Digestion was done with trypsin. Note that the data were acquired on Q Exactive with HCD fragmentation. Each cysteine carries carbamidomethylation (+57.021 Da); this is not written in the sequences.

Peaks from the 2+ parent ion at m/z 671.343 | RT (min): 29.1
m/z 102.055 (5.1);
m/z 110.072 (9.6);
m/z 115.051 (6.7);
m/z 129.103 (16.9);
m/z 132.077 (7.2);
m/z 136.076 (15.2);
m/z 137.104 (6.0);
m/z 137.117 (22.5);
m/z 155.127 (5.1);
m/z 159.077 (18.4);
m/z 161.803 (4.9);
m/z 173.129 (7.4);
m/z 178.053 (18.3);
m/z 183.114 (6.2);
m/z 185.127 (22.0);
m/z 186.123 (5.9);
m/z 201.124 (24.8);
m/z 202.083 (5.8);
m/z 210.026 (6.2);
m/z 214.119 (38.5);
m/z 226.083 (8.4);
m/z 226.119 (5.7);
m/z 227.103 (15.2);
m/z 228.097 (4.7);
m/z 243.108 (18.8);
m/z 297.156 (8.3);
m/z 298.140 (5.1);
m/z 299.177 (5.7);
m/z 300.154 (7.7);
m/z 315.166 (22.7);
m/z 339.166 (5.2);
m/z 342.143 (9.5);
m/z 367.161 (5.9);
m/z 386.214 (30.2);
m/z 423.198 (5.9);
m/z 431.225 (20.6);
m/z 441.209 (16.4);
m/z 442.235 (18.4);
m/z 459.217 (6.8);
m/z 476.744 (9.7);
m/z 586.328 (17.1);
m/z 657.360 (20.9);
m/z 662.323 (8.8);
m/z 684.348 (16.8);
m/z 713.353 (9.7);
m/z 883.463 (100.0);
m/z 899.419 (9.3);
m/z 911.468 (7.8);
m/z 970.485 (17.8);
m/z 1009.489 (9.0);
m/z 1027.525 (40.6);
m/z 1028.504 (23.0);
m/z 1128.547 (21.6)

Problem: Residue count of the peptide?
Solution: Its length is 15 residues.

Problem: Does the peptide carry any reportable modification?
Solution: Yes; a heavy SILAC label on K15.

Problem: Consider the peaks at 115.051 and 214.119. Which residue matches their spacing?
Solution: Taking the difference yields 99.068, in agreement with valine (V), residue mass 99.068.

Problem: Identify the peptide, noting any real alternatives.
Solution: GGVTGSPEASISGSK(+8.01)
Confidence in the match: 0.99

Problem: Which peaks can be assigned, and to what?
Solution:
883.463: y9
1027.525: y11
214.119: b3
386.214: y4
201.124: int VT
315.166: b4
137.117: y1-H2O
1128.547: y12
657.360: y7
431.225: a6
159.077: int TG
442.235: y9 2+
970.485: y10
586.328: y6
441.209: b6-H2O
227.103: int PE
476.744: y10-H2O 2+
1009.489: y11-H2O
662.323: parent-H2O 2+
297.156: b4-H2O
173.129: int VT-CO
459.217: b6
115.051: b2
183.114: int VT-H2O
186.123: a3
299.177: y3
298.140: int PEA
102.055: imm. E
155.127: y1

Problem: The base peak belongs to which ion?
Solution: The signal at m/z 883.463 is annotated y9: the last 9 residues (PEASISGSK), charge 1+.